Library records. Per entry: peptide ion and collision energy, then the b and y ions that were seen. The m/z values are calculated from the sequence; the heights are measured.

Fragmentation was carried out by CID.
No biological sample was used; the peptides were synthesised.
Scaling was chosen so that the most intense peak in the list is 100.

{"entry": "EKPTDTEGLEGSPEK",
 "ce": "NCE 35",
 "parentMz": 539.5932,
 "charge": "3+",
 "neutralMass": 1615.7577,
 "moz": [230.624, 258.145, 276.155, 323.656, 373.208, 380.198, 401.185, 408.709, 429.696, 460.240, 473.230, 486.238, 517.262, 523.754, 550.759, 571.272, 579.270, 622.786, 646.304, 671.312, 672.320, 680.317, 735.833, 759.388, 801.362, 816.410, 858.384, 945.452, 971.468],
 "abundance": [2, 3, 2, 8, 14, 8, 6, 18, 3, 16, 7, 35, 100, 4, 32, 4, 16, 10, 82, 4, 3, 28, 14, 6, 9, 16, 7, 1, 5],
 "label": ["y4++", "b2+", "y2+", "y6++", "y3+", "y7++", "b7++", "y8++", "b8++", "y4+", "y9++", "b9++", "y5+", "y10++", "b10++", "b5+", "b11++", "b12++", "y6+", "b13++", "b6+", "y13++", "b14++", "y7+", "b7+", "y8+", "b8+", "y9+", "b9+"]}

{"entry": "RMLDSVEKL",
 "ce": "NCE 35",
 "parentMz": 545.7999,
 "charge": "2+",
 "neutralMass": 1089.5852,
 "moz": [258.634, 260.197, 288.149, 302.150, 389.239, 401.233, 416.205, 480.253, 488.308, 516.260, 575.340, 603.292, 690.367, 702.360, 803.451, 831.403, 959.498],
 "abundance": [4, 15, 2, 1, 6, 3, 2, 19, 8, 41, 29, 4, 2, 43, 3, 100, 9],
 "label": ["b4++", "y2+", "b2+", "b5++", "y3+", "b3+", "b7++", "b8++", "y4+", "b4+", "y5+", "b5+", "y6+", "b6+", "y7+", "b7+", "b8+"]}

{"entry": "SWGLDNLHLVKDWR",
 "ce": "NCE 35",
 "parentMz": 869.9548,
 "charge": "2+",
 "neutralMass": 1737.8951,
 "moz": [274.119, 331.140, 361.198, 476.225, 477.269, 559.251, 590.833, 604.320, 632.346, 648.346, 689.859, 703.389, 704.888, 733.399, 782.899, 786.378, 816.473, 826.439, 923.437, 953.532, 1036.521, 1066.616, 1135.589, 1180.659, 1263.684, 1295.686, 1378.711, 1465.791, 1564.791],
 "abundance": [2, 3, 100, 8, 2, 3, 9, 14, 3, 3, 1, 21, 7, 21, 2, 3, 20, 7, 10, 33, 17, 8, 23, 18, 7, 6, 76, 3, 3],
 "label": ["b2+", "b3+", "y2+", "y3+", "y7++", "b5+", "y9++", "y4+", "b11++", "y10++", "b12++", "y5+", "y11++", "y12++", "b13++", "b7+", "y6+", "y13++", "b8+", "y7+", "b9+", "y8+", "b10+", "y9+", "b11+", "y10+", "b12+", "y12+", "b13+"]}

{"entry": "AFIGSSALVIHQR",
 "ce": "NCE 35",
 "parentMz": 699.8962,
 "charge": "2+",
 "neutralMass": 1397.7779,
 "moz": [219.113, 303.178, 332.197, 383.240, 389.218, 440.236, 462.275, 476.250, 505.791, 534.301, 553.320, 563.282, 590.844, 612.840, 634.320, 652.389, 664.378, 747.404, 765.473, 836.510, 846.472, 923.542, 959.556, 1010.574, 1067.596, 1096.615, 1180.680, 1224.674],
 "abundance": [7, 24, 4, 1, 4, 75, 4, 4, 8, 41, 100, 8, 59, 1, 10, 64, 13, 14, 57, 35, 25, 37, 15, 19, 50, 25, 10, 11],
 "label": ["b2+", "y2+", "b3+", "y6++", "b4+", "y3+", "y8++", "b5+", "y9++", "y10++", "y4+", "b6+", "y11++", "b12++", "b7+", "y5+", "y12++", "b8+", "y6+", "y7+", "b9+", "y8+", "b10+", "y9+", "y10+", "b11+", "y11+", "b12+"]}

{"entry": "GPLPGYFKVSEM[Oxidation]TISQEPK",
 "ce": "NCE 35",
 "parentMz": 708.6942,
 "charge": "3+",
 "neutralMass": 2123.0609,
 "moz": [268.166, 588.299, 696.856, 701.383, 768.892, 770.390, 851.921, 880.432, 928.959, 940.959, 985.501],
 "abundance": [4, 5, 4, 2, 3, 2, 2, 5, 100, 2, 5],
 "label": ["b3+", "y5+", "y12++", "y6+", "b14++", "y13++", "y14++", "y15++", "y16++", "b17++", "y17++"]}